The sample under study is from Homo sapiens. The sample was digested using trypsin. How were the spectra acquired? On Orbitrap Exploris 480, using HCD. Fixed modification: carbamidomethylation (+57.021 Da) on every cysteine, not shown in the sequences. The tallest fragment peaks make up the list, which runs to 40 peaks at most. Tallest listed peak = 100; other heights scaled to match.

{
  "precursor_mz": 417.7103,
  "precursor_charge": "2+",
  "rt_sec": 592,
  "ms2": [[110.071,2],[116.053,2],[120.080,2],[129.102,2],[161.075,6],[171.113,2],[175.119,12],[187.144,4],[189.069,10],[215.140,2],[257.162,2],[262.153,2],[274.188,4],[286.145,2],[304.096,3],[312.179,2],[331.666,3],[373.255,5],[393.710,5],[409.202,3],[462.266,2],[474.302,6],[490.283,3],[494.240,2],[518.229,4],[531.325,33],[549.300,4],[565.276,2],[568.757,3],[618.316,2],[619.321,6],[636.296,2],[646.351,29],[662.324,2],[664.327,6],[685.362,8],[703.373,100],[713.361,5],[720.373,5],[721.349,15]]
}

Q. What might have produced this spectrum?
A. MGN[Deamidated]GTVVR
P(correct): 99%
Alternative assignments: none in contention

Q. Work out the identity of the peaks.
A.
  161.075 a2
  175.119 y1
  189.069 b2
  257.162 y2-NH3
  274.188 y2
  304.096 b3
  373.255 y3
  474.302 y4
  531.325 y5
  646.351 y6
  685.362 y7-H2O
  703.373 y7